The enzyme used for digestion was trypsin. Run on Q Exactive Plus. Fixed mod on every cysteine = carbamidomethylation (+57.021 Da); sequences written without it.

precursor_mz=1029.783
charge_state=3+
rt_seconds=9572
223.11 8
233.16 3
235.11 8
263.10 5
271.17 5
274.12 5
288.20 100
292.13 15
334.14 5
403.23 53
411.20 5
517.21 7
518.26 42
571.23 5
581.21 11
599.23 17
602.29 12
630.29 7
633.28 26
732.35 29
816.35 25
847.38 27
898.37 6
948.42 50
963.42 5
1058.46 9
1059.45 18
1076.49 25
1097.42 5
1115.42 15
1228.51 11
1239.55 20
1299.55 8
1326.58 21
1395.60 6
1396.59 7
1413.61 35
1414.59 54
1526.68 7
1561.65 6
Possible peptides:
  FGSFCPTTCGIADFLSSYQTDVDN(deam)DLR (98%)
Modifications: deamidation on N24 | Molecular formula: C133H195N33O48S2 | Calculated monoisotopic mass: 3086.3274 Da | Explained intensity: 91% | Bonds covered: 19 of 26 | Neutral mass: 3086.327 Da | Order not shown by the fragments: F1-S3, F4-C5, P6-T8, C9-G10, L26-R27
Labelled peaks: y2 288.20, y3 403.23, y4 518.26, y5 633.28, y6 732.35, y7 847.38, y8 948.42, y9 1076.49, y10 1239.55, y11 1326.58, y12 1413.61, y13 1526.68, b3 292.13, b5 599.23, b8 898.37, b10 1115.42, b11 1228.51, b12 1299.55, b13 1414.59, b14 1561.65, y2-NH3 271.17, y9-H2O 1058.46, y9-NH3 1059.45, y12-H2O 1395.60, b3-H2O 274.12, b5-H2O 581.21, b10-H2O 1097.42, a5 571.23, SF internal 235.11, DF internal 263.10, ADF internal 334.14, PTTCG internal 517.21, PTTCGI internal 630.29